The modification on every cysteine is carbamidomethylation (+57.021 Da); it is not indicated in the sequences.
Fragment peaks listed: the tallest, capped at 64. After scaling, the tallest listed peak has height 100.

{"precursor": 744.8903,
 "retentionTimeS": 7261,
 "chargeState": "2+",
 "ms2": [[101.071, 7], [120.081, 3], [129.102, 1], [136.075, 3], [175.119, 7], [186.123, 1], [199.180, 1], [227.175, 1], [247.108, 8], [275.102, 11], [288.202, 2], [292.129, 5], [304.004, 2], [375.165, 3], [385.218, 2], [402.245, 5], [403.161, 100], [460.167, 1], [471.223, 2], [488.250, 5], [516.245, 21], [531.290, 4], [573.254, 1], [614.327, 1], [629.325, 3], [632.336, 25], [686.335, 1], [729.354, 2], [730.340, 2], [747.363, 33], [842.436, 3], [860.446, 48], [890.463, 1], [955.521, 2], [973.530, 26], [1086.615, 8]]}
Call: (pyro)-QYQLLLDTENIR - 99%
Mods: cyclisation to pyroglutamate on the N-terminus | Molecular formula: C66H105N17O22 | Monoisotopic mass: 1487.7620 Da | Error: +2.7 ppm | Cleavages seen: 10 of 11 | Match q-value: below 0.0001 | Protein's organism: Helicobacter cinaedi | Neutral mass: 1487.766 Da
Assignments: immonium Q = 101.071 | immonium Y = 136.075 | y1 = 175.119 | internal LL-CO = 199.180 | internal LL = 227.175 | a2 = 247.108 | b2 = 275.102 | y2 = 288.202 | internal YQ = 292.129 | a3 = 375.165 | y3-NH3 = 385.218 | y3 = 402.245 | b3 = 403.161 | internal DTEN = 460.167 | a4 = 488.250 | b4 = 516.245 | y4 = 531.290 | y5-H2O = 614.327 | b5 = 629.325 | y5 = 632.336 | y6-H2O = 729.354 | y6-NH3 = 730.340 | y6 = 747.363 | y7-H2O = 842.436 | y7 = 860.446 | y8-H2O = 955.521 | y8 = 973.530 | y9 = 1086.615

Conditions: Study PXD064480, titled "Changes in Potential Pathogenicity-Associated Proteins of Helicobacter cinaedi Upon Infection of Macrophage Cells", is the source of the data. Derived from Helicobacter cinaedi CCUG 18818 = ATCC BAA-847. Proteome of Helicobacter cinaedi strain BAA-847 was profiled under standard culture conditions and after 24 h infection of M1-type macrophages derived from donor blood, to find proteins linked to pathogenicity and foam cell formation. Sample conditions: strain: ATCC BAA-847. The digestion used trypsin. Source instrument: Q Exactive HF.